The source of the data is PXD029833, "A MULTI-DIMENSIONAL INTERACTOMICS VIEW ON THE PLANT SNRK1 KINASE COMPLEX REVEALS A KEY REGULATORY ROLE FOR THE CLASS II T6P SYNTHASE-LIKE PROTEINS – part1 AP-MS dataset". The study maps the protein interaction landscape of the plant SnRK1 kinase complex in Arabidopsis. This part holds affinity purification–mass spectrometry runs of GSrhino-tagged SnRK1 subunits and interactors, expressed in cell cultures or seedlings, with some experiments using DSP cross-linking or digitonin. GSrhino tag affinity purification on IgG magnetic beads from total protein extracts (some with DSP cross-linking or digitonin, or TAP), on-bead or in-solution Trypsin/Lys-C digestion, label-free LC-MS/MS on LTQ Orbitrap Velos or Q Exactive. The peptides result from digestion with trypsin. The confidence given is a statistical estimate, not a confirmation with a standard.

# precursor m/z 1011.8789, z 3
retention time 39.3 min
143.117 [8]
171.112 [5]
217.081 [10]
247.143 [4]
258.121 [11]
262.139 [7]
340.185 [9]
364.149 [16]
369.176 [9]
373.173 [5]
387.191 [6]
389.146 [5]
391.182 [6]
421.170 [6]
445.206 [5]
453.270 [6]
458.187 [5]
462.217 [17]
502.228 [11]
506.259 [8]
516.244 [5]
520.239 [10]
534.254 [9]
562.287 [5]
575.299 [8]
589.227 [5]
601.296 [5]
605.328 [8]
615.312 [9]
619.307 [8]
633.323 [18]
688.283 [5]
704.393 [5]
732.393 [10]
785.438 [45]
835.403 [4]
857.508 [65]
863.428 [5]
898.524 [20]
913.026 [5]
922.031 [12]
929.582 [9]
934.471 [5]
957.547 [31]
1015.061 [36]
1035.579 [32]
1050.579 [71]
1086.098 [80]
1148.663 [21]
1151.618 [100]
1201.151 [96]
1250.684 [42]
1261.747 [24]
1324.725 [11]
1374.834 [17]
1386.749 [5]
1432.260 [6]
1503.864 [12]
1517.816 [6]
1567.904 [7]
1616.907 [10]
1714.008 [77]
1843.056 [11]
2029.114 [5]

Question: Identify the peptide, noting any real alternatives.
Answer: GISEFVVMAADAEPLEILLHLPLLAEDK, 0.99

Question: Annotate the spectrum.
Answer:
143.117	a2
171.112	b2
217.081	internal SE
247.143	internal FV
262.139	y2
340.185	internal EPL
364.149	internal SEF
369.176	b4-H2O
373.173	y3-H2O
389.146	internal MAAD
391.182	y3
453.270	internal PLEI
462.217	y4
506.259	a5
516.244	b5-H2O
534.254	b5
575.299	y5
605.328	a6
615.312	b6-H2O
633.323	b6
704.393	a7
732.393	b7
785.438	y7
857.508	y15++
863.428	b8
898.524	y8
913.026	y16-H2O++
922.031	y16++
934.471	b9
957.547	y17++
1015.061	y18++
1035.579	y9
1050.579	y19++
1086.098	y20++
1148.663	y10
1151.618	y21++
1201.151	y22++
1250.684	y23++
1261.747	y11
1374.834	y12
1386.749	b26++
1432.260	y26++
1503.864	y13
1714.008	y15
1843.056	y16
2029.114	y18

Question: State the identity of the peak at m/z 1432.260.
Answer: The signal at m/z 1432.260 corresponds to y26++, namely the last 26 residues (SEFVVMAADAEPLEILLHLPLLAEDK), charge 2+.

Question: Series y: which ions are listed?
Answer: y2, y3, y4, y5, y7, y8, y9, y10, y11, y12, y13, y15, y16, y17, y18, y19, y20, y21, y22, y23 and y26.